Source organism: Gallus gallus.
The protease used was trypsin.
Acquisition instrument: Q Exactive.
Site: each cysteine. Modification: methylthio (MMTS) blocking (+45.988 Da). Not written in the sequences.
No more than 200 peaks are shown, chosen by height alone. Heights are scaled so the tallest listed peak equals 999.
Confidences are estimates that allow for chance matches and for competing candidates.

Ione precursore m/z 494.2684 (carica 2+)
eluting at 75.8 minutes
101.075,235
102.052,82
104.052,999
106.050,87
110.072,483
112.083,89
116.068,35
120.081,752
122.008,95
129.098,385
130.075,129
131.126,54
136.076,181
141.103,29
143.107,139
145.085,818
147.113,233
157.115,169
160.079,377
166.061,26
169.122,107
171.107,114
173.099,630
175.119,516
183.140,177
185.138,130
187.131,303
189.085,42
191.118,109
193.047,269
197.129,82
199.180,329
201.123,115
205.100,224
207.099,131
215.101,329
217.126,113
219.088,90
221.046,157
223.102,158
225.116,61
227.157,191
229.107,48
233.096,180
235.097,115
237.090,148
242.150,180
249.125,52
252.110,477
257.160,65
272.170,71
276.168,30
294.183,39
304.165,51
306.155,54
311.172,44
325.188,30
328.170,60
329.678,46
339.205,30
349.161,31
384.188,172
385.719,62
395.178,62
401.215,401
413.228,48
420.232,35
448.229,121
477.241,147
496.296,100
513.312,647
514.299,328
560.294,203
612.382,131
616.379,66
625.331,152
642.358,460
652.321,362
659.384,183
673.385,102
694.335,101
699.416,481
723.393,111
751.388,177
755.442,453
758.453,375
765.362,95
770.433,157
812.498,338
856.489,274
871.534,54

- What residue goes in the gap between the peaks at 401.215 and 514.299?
  Taking the difference yields 113.084, in agreement with leucine or isoleucine (L/I), residue mass 113.084.

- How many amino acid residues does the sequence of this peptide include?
  A total of 8 residues.

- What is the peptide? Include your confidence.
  {"MTLQLPER": "99%"}

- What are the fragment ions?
  104.05 -> imm(M); 175.12 -> y1; 205.10 -> a2; 233.10 -> b2; 304.17 -> y2; 328.17 -> b3-H2O; 339.21 -> internal-QLP; 384.19 -> y3-NH3; 401.22 -> y3; 420.23 -> y7-NH3^2; 514.30 -> y4; 625.33 -> y5-NH3; 642.36 -> y5; 755.44 -> y6; 856.49 -> y7

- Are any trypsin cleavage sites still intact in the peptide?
  None present.

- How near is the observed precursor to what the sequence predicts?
  That is an error of +0.3 ppm, since the calculated m/z is 494.2682.

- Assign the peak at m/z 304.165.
  You are looking at y2 at m/z 304.165, which corresponds to the last 2 residues (ER), charge 1+.